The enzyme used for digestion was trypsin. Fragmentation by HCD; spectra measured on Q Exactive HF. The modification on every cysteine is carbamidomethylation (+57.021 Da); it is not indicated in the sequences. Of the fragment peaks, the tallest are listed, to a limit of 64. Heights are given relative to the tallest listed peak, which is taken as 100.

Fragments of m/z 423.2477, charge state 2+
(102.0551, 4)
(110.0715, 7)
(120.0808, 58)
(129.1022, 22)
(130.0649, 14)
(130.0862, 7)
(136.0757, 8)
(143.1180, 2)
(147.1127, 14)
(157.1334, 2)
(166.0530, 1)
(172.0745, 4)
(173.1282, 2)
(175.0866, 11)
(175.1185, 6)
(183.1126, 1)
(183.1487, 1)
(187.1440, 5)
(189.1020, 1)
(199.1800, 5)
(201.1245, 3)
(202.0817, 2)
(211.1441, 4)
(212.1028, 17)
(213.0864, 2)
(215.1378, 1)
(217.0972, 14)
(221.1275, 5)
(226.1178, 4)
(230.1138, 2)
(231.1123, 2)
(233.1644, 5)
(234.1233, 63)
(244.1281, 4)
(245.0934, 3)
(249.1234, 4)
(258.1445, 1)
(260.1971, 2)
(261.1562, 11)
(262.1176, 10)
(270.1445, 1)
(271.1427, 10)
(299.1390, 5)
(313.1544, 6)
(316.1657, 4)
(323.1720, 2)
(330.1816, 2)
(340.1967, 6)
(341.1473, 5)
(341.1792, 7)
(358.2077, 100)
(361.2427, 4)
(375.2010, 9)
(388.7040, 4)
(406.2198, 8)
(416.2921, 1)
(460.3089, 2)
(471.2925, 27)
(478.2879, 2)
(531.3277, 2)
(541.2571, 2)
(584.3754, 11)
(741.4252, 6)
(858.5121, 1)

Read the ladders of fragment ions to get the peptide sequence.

Precursor record: m/z 423.2477 | charge 2+ | neutral mass 844.481 Da.

The y-ion series, read from the C-terminus, with a start of 19.018 (water plus a proton):
y1 147.1127: +128.0949 = K
y2 261.1562: +114.0435 = N
y3 358.2077: +97.0515 = P
y4 471.2925: +113.0848 = L/I
y5 584.3754: +113.0829 = L/I
Final y -> MH+: 261.11 = a gap that may be F + N (this step gives no order)

b series | from N-terminus | start H+ (1.007):
b2 262.1176: +261.1103 = a gap that may be F + N (this step gives no order)
b3 375.2010: +113.0834 = L/I

Combined: {261.1103}LLPNK. These steps give only the mass of each gap. Each L may be isoleucine.

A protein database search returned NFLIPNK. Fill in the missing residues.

261.1103 = NF (calculated 261.111)
Peptide mass: 844.481 Da (calculated).

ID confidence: 99%
Fragment annotation: {"358.2077": "y3", "234.1233": "a2", "120.0808": "F immonium", "471.2925": "y4", "129.1022": "y1-H2O", "212.1028": "int PN", "147.1127": "y1", "584.3754": "y5", "261.1562": "y2", "262.1176": "b2", "375.2010": "b3", "130.0862": "y1-NH3", "341.1792": "y3-NH3", "340.1967": "y3-H2O", "211.1441": "int IP", "244.1281": "y2-NH3", "245.0934": "b2-NH3", "183.1487": "int IP-CO"}